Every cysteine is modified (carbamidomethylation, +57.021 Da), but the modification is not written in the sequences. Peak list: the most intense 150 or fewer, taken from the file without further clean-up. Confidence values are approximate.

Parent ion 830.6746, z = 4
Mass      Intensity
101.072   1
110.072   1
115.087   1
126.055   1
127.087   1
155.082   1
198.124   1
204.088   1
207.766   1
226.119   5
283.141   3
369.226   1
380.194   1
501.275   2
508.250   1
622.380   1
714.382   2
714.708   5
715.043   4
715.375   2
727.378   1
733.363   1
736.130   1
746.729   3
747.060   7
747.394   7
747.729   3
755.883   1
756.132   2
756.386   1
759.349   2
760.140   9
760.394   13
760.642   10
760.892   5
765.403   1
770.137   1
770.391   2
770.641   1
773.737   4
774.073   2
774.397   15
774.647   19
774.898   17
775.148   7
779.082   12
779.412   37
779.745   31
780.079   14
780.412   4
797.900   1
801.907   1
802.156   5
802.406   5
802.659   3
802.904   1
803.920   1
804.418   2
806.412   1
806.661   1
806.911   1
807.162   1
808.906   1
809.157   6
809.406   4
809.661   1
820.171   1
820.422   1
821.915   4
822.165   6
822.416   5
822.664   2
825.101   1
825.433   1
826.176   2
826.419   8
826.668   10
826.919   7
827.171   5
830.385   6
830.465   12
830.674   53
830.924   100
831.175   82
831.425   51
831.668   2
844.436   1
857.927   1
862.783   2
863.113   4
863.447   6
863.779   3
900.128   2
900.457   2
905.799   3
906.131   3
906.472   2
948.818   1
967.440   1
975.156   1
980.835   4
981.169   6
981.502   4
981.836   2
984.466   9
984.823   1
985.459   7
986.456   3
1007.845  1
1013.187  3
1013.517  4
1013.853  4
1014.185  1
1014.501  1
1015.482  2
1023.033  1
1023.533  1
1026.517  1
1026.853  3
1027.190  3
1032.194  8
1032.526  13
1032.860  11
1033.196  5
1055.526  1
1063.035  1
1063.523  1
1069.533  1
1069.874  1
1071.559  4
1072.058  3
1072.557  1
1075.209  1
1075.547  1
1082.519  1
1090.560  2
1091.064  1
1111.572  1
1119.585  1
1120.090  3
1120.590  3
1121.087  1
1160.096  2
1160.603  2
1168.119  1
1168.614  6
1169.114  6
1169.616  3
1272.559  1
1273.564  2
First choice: PQGPPQQGGHPPPPQGRPQGPPQ[Deamidated]QGGHPRPPR
Est. probability: 0.40
Alternatives: PQGPPQQGGHPPPPQGRPQ[Deamidated]GPPQQGGHPRPPR (confidence 0.30); PQGPPQQGGHPPPPQ[Deamidated]GRPQGPPQQGGHPRPPR (confidence 0.25)
Source protein: Salivary acidic proline-rich phosphoprotein 1/2 (PRH1, P02810) | Position in protein: 91-122 | Observed mass: 3318.669 Da
Fragment annotation under the best match:
101.07 → imm. Q
110.07 → imm. H
198.12 → a2
226.12 → b2
283.14 → b3
369.23 → y3
380.19 → b4
501.28 → y9 2+
508.25 → internal PPQQG
622.38 → y5
714.71 → y20 3+
715.04 → y20 3+ isotope
715.38 → y20 3+ 2nd isotope
733.36 → b7
747.06 → y21 3+
747.39 → y21 3+ isotope
747.73 → y21 3+ 2nd isotope
760.14 → y29 4+
760.39 → y29 4+ isotope
760.64 → y29 4+ 2nd isotope
760.89 → y29 4+ 3rd isotope
774.40 → y30 4+
774.65 → y30 4+ isotope
774.90 → y30 4+ 2nd isotope
775.15 → y30 4+ 3rd isotope
779.41 → y22 3+
779.75 → y22 3+ isotope
780.08 → y22 3+ 2nd isotope
780.41 → y22 3+ 3rd isotope
803.92 → y15 2+
804.42 → y15 2+ isotope
806.41 → y31 4+
806.66 → y31 4+ isotope
806.91 → y31 4+ 2nd isotope
807.16 → y31 4+ 3rd isotope
825.10 → y23 3+
825.43 → y23 3+ isotope
826.18 → precursor-H2O 4+
826.42 → precursor-NH3 4+
826.67 → precursor-NH3 4+ isotope
826.92 → precursor-NH3 4+ 2nd isotope
827.17 → precursor-NH3 4+ 3rd isotope
830.67 → precursor 4+
830.92 → precursor 4+ isotope
831.18 → precursor 4+ 2nd isotope
831.43 → precursor 4+ 3rd isotope
863.11 → y25 3+
863.45 → y25 3+ isotope
863.78 → y25 3+ 2nd isotope
905.80 → y26 3+
906.13 → y26 3+ isotope
906.47 → y26 3+ 2nd isotope
967.44 → b10-NH3
980.84 → y28 3+
981.17 → y28 3+ isotope
981.50 → y28 3+ 2nd isotope
981.84 → y28 3+ 3rd isotope
984.47 → b10
1013.19 → y29 3+
1013.52 → y29 3+ isotope
1013.85 → y29 3+ 2nd isotope
1014.19 → y29 3+ 3rd isotope
1023.03 → y19 2+
1023.53 → y19 2+ isotope
1032.19 → y30 3+
1032.53 → y30 3+ isotope
1032.86 → y30 3+ 2nd isotope
1033.20 → y30 3+ 3rd isotope
1071.56 → y20 2+
1072.06 → y20 2+ isotope
1072.56 → y20 2+ 2nd isotope
1111.57 → y21-NH3 2+
1120.09 → y21 2+
1120.59 → y21 2+ isotope
1121.09 → y21 2+ 2nd isotope
1168.61 → y22 2+
1169.11 → y22 2+ isotope
1169.62 → y22 2+ 2nd isotope

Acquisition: Derived from Homo sapiens. Conditions of this sample: material: stimulated saliva; extract: LysC and trypsin digest; method: nano-LC C18 reversed phase, Q Exactive HF, top12 DDA HCD. The digestion used trypsin. Fragmentation technique: HCD.